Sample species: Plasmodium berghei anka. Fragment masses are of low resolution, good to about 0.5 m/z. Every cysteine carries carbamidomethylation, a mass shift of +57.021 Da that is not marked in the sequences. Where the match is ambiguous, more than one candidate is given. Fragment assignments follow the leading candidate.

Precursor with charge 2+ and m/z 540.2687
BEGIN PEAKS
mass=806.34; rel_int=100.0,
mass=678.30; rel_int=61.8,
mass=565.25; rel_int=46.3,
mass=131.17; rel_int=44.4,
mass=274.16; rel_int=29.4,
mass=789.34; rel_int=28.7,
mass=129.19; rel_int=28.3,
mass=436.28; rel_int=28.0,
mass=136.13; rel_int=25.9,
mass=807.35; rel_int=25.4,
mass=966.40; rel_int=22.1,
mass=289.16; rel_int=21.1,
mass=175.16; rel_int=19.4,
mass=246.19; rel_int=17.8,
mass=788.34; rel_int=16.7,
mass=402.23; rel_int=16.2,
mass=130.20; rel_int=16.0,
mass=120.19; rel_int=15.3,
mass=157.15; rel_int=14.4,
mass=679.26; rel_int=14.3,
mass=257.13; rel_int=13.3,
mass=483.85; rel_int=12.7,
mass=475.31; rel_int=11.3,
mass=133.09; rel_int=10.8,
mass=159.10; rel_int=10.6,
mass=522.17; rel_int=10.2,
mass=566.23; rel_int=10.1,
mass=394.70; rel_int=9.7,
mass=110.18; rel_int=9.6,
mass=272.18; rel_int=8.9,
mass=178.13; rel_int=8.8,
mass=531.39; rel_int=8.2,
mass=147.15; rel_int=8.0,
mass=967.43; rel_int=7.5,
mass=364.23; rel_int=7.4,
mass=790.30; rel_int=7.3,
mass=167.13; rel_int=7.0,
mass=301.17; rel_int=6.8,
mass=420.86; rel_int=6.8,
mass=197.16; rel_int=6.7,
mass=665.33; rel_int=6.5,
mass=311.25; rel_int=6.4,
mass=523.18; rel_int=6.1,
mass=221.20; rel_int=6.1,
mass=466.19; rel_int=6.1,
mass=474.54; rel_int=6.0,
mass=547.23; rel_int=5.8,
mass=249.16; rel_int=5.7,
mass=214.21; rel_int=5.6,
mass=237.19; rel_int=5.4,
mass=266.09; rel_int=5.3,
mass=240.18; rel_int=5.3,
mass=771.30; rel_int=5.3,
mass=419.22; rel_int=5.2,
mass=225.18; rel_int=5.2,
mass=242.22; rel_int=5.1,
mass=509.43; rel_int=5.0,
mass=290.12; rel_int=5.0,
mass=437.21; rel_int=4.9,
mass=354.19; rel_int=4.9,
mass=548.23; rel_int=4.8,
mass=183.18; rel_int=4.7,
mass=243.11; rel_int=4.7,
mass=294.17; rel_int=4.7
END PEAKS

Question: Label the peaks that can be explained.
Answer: 806.34 y6; 678.30 y5; 565.25 y4; 274.16 b2; 789.34 y6-NH3; 436.28 y3; 807.35 y6+i; 966.40 y7; 289.16 y2; 175.16 y1; 246.19 a2; 788.34 y6-H2O; 402.23 b3; 120.19 immonium F; 157.15 y1-H2O; 679.26 y5+i; 257.13 b2-NH3; 483.85 y7(2+); 566.23 y4+i; 394.70 y6-H2O(2+); 272.18 y2-NH3; 531.39 precursor-H2O(2+); 967.43 y7+i; 790.30 y6-NH3+i; 547.23 y4-H2O; 419.22 y3-NH3; 437.21 y3+i

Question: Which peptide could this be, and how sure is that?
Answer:
1. LCQIEFNR | 0.99

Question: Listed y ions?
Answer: y1, y2, y3, y4, y5, y6 and y7.

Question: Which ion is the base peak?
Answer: The annotation at m/z 806.34 is y6, which stands for the last 6 residues (QIEFNR), charge 1+.

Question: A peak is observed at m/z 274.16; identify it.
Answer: That peak, m/z 274.16, is b2: the first 2 residues (LC), charge 1+.

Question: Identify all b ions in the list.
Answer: b2 and b3.